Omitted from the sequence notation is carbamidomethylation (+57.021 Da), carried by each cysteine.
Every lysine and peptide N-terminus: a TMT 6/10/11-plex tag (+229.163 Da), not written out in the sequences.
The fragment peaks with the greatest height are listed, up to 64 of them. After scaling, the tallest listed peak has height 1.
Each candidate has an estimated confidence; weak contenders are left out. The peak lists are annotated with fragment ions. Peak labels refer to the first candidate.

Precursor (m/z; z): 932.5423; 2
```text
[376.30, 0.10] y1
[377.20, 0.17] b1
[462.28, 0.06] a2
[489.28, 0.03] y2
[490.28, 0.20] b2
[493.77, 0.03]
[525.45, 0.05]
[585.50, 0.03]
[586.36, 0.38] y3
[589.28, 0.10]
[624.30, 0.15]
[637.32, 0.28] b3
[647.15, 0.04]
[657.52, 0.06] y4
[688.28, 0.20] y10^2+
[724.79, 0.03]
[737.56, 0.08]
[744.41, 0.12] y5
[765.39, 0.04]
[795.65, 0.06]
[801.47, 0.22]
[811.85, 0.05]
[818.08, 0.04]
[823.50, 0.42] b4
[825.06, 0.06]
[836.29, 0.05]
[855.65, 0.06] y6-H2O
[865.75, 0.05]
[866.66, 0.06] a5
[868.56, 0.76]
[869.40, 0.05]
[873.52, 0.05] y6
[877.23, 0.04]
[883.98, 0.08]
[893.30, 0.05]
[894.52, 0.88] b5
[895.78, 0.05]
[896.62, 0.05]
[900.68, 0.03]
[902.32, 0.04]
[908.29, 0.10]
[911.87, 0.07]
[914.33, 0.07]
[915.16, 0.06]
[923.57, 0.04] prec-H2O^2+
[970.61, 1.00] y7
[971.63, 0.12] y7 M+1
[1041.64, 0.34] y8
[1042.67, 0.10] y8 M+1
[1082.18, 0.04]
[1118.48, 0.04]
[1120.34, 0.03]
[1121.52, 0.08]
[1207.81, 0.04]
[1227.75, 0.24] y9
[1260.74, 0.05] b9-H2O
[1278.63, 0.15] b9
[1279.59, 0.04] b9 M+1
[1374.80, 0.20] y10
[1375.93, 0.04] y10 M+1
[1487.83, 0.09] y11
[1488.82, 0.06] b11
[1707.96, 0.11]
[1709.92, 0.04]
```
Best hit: FIFWAPESAPLK
Probability correct: 0.99
Competing matches: none found
PTMs: only the fixed ones
Theoretical neutral mass: 1863.0700 Da
Matched intensity: 66%
Backbone bonds with an ion: 11 of 11
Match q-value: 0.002
Measured neutral mass: 1863.070 Da

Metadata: The analysed material came from Homo sapiens. The peptides result from digestion with trypsin. Spectra from Orbitrap Fusion Lumos, fragmentation method CID. Low-resolution MS/MS; allow 0.5 m/z on fragment masses.